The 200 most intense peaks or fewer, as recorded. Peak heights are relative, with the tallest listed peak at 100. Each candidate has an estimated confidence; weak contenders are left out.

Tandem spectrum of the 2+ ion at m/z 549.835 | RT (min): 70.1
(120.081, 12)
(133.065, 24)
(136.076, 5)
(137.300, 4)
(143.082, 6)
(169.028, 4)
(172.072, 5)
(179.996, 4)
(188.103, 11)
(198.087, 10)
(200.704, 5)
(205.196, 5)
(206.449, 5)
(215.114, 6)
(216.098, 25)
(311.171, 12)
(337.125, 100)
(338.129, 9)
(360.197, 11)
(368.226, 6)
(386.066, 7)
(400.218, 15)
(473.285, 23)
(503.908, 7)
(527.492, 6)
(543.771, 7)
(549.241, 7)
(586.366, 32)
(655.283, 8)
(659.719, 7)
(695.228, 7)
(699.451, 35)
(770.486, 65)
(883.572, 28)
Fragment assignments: a2 = 188.103 | b2-H2O = 198.087 | y2-NH3 = 215.114 | b2 = 216.098 | b3-H2O = 311.171 | y4 = 360.197 | b4 = 400.218 | y5 = 473.285 | y6 = 586.366 | y7 = 699.451 | y8 = 770.486 | y9 = 883.572
Ranking:
1) NTLALILAGGR [very strong]
PTMs: none
Molecular formula: C48H87N15O14
Bond coverage: 6 of 10
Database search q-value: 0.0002
Source protein: Glucose-1-phosphate adenylyltransferase (glgC, A0A2K8U2K0)
Position in protein: 15-25
Measured neutral mass: 1097.655 Da
Order not fixed by the main ion series: N1-T2, A8-R11

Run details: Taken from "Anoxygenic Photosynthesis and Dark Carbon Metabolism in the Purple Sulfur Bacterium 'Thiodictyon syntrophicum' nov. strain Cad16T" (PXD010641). The biological source of the sample is Candidatus Thiodictyon syntrophicum str. Cad16. Recorded for this sample: strain: Cad16T; genome: GCA_002813775.1; material: cells from in situ dialysis bag culture; medium: autotrophic Pfennig's medium II; setting: Lake Cadagno chemocline, in situ. Peptides were generated by digestion with trypsin. These are HCD spectra acquired on Q Exactive.